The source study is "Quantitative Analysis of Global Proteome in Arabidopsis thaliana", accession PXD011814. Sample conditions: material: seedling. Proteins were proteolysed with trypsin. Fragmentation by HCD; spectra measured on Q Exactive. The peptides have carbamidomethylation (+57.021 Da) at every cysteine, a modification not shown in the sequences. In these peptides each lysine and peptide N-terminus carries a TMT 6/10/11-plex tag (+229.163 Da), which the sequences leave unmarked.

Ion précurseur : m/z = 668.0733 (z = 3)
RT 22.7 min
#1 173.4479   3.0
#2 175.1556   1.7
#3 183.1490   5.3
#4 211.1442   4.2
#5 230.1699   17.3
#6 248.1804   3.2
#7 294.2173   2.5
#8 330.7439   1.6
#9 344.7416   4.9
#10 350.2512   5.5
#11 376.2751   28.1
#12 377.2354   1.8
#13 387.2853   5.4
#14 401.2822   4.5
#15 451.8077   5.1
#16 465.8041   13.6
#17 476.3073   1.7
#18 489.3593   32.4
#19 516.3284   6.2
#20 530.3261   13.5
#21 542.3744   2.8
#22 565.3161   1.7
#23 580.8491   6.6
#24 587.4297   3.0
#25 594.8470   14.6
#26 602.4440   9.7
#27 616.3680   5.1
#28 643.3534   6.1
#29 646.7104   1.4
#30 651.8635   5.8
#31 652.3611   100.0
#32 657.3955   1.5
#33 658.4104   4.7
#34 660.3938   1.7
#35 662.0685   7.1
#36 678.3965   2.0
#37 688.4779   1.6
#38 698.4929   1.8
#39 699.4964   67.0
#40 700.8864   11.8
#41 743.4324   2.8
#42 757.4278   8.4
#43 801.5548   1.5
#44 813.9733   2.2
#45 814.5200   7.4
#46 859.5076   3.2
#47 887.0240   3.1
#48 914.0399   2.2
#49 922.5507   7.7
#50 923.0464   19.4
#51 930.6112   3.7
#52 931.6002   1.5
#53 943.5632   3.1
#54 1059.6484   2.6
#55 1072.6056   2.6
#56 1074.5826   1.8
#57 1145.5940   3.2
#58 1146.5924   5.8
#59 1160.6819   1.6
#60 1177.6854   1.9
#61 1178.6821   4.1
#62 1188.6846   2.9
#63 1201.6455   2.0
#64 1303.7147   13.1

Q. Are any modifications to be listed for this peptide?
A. No, none to report.

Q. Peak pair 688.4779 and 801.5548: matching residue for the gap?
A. Spacing 113.0769 -> leucine or isoleucine (L/I), residue mass 113.0841.

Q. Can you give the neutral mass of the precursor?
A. Computed: 2001.198 Da. Method: (m/z − 1.00728) × 3.

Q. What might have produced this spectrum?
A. KTLEEEDPIIK
Match confidence: secure
Could also be: none

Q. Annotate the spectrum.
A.
b7++ 652.3611
y4 699.4964
y2 489.3593
y1 376.2751
whole tag 230.1699
b6++ 594.8470
b4++ 465.8041
b5++ 530.3261
b7 1303.7147
b8++ 700.8864
y3 602.4440
b9++ 757.4278
y5 814.5200
prec-H2O+++ 662.0685
b7-H2O++ 643.3534
y4++ 350.2512
int PI-CO 183.1490
b2++ 344.7416
b3++ 401.2822
int PI 211.1442
y6 943.5632
b1 587.4297
b6 1188.6846
y7 1072.6056
b5 1059.6484
b1++ 294.2173
b10++ 813.9733
y8 1201.6455
b2 688.4779
b3 801.5548

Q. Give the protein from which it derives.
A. MD-2-related lipid-recognition protein 3 (ML3, Q9FF98), residues 137 to 147; it is shared, with other genes numbering 2.

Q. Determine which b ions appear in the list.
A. b1, b2, b3, b4, b5, b6, b7, b8, b9 and b10.

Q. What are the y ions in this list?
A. y1, y2, y3, y4, y5, y6, y7 and y8.

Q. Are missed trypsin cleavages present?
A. 1 left uncut: after K1.